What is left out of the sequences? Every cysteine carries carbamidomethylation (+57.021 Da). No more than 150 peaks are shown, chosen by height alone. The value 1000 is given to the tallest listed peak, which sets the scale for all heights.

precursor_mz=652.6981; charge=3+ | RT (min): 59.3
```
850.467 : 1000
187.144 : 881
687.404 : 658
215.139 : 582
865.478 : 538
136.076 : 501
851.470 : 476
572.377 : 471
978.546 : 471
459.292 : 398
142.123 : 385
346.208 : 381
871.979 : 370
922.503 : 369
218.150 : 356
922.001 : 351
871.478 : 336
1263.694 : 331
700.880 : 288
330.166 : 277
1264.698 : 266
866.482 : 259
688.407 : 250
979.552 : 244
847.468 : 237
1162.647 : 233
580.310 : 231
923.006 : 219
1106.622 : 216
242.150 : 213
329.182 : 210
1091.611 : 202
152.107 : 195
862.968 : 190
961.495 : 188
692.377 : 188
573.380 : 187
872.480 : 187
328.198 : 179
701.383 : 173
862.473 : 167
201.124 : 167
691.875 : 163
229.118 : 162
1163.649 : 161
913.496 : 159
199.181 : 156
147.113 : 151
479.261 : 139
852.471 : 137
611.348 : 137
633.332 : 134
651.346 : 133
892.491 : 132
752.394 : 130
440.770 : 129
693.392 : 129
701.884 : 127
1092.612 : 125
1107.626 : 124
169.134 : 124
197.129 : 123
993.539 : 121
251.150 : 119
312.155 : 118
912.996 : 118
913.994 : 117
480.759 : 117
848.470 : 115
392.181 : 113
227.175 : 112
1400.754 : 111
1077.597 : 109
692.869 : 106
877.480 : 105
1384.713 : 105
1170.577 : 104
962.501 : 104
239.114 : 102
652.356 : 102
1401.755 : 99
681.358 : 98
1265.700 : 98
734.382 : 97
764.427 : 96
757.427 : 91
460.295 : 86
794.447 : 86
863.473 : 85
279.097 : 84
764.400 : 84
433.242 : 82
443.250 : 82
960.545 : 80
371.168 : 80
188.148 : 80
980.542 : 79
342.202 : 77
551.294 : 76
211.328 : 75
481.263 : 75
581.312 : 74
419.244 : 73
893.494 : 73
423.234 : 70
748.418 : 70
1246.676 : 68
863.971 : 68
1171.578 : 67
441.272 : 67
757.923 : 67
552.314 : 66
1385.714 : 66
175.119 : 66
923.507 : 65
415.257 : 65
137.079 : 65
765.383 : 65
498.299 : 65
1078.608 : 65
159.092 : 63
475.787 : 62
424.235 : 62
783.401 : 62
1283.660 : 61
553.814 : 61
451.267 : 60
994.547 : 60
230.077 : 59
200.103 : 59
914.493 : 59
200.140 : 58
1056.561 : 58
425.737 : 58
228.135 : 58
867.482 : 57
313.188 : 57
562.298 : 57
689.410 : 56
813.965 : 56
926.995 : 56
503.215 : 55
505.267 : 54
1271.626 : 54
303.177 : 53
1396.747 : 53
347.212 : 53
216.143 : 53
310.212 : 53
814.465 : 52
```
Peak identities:
147.113  y1
218.150  y2
346.208  y3
459.292  y4
572.377  y5
687.404  y6
850.467  y7
425.737  y7^2
1091.611  y9
1162.647  y10
1263.694  y11
1400.754  y12
700.880  y12^2
757.427  y13^2
813.965  y14^2
871.478  y15^2
922.001  y16^2
215.139  b2
330.166  b3
443.250  b4
693.392  b6
794.447  b7
865.478  b8
433.242  b8^2
1106.622  b10
553.814  b10^2
1384.713  b12
200.140  y2-18
201.124  y2-17
328.198  y3-18
329.182  y3-17
961.495  y8-17
480.759  y8-18^2
1246.676  y11-17
691.875  y12-18^2
748.418  y13-18^2
862.473  y15-18^2
912.996  y16-18^2
913.496  y16-17^2
197.129  b2-18
312.155  b3-18
847.468  b8-18
960.545  b9-18
187.144  a2
415.257  a4
978.546  prec^2
199.181  int LL-28
200.103  int QA
227.175  int LL
229.118  int DL
239.114  int HT
242.150  int LQ
251.150  int LH
279.097  int YD
313.188  int ALQ
342.202  int DLL
392.181  int YDL
423.234  int LHTA
479.261  int DLLH
505.267  int YDLL
136.076  imm Y
137.079  imm Y+i
188.148  a2+i
216.143  b2+i
347.212  y3+i
460.295  y4+i
481.263  y8-18^2+i
573.380  y5+i
688.407  y6+i
689.410  y6+2i
692.377  y12-18^2+i
701.383  y12^2+i
701.884  y12^2+2i
757.923  y13^2+i
814.465  y14^2+i
848.470  b8-18+i
851.470  y7+i
852.471  y7+2i
862.968  y15-18^2+i
863.473  y15-18^2+2i
863.971  y15-18^2+3i
866.482  b8+i
867.482  b8+2i
871.979  y15^2+i
872.480  y15^2+2i
913.994  y16-17^2+i
914.493  y16-17^2+2i
922.503  y16^2+i
923.006  y16^2+2i
923.507  y16^2+3i
962.501  y8-17+i
1092.612  y9+i
1107.626  b10+i
1163.649  y10+i
1264.698  y11+i
1265.700  y11+2i
1385.714  b12+i
1401.755  y12+i
Candidate: LTDLLHTALQYDLLQAK
Estimated probability: 0.99
Modifications: none
Formula: C89H146N22O27
Calculated mass: 1955.0728 Da
Precursor mass error: -0.2 ppm
Explained intensity: 79%
Bonds covered: 15 of 16
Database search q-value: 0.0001
Protein: Sll0147 protein (sll0147, P74454)
Position in protein: 496-512
Neutral mass: 1955.072 Da
Order taken from the database: L9-Q10

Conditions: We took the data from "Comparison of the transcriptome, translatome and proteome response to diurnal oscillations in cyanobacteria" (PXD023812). Organism of origin: Synechocystis sp. PCC 6803 substr. GT-I. Sample details: strain: PCC 6803 substrain GT-I; material: cells; medium: BG-11; setting: turbidostat photobioreactor, artificial day-night light regime, 7% CO2. The peptides result from digestion with trypsin. Mass spectrometer Q Exactive HF, fragmentation HCD.